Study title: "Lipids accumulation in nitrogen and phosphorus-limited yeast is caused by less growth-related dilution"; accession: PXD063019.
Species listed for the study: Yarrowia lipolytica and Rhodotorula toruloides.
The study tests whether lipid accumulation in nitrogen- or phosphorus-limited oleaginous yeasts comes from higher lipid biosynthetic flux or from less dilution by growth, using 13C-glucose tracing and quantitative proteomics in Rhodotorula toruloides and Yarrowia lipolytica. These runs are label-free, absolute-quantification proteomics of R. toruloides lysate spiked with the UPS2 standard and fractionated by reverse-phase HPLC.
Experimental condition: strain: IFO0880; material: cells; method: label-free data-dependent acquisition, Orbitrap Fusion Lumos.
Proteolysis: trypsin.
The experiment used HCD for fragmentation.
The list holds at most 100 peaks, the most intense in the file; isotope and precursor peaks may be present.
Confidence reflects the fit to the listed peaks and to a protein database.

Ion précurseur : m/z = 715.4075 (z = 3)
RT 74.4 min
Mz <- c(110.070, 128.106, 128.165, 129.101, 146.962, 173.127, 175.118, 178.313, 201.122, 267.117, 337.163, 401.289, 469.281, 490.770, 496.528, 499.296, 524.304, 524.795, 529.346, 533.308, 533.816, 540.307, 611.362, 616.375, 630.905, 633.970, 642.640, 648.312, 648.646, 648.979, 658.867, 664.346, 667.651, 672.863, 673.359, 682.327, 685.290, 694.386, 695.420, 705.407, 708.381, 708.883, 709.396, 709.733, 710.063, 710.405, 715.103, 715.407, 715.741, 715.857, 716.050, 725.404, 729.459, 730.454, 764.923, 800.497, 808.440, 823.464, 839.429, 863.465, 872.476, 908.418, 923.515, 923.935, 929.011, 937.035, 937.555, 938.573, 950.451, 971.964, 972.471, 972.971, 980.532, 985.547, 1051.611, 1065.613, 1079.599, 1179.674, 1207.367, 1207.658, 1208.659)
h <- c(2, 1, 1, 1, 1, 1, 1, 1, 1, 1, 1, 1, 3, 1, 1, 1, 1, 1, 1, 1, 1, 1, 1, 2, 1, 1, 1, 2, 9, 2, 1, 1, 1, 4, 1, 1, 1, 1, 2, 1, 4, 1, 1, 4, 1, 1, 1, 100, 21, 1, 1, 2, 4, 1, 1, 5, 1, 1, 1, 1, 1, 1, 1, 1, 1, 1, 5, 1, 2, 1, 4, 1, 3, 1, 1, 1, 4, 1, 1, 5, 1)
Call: SLAARPVPMGVQHALSQLLR
Probability: 99%
Molecular formula: C94H162N30O25S
Calculated mass: 2143.2048 Da
Precursor error: -1.9 ppm
Cleavages seen: 15 of 19
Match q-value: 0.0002
Measured neutral mass: 2143.201 Da
Order taken from the database: S1-L2, A4-R5, P6-V7, P8-M9
Fragment ions: y1 = 175.118, y3 = 401.289, y4 = 529.346, y5 = 616.375, y6 = 729.459, y7 = 800.497, y8 = 937.555, y8(2+) = 469.281, y9 = 1065.613, y9(2+) = 533.308, y11(2+) = 611.362, y13(2+) = 725.404, y15(2+) = 823.464, y17(2+) = 937.035, b2 = 201.122, b5 = 499.296, b7 = 695.420, b9 = 923.515, b10 = 980.532, b10(2+) = 490.770, b11 = 1079.599, b11(2+) = 540.307, b12 = 1207.658, b13(2+) = 672.863, b14(2+) = 708.381, b15(2+) = 764.923, b16(2+) = 808.440, b17(2+) = 872.476, b18(2+) = 929.011, b19(2+) = 985.547, y9-H2O(2+) = 524.304, y9-NH3(2+) = 524.795, b13-NH3(2+) = 664.346, b17-H2O(2+) = 863.465, a2 = 173.127, a11 = 1051.611, parent-H2O(3+) = 709.396, parent-NH3(3+) = 709.733, parent(3+) = 715.407, int QHA = 337.163, H immonium = 110.070, b13(2+) isotope = 673.359, b14(2+) isotope = 708.883, parent-NH3(3+) isotope = 710.063, parent(3+) isotope = 715.741, b12 isotope = 1208.659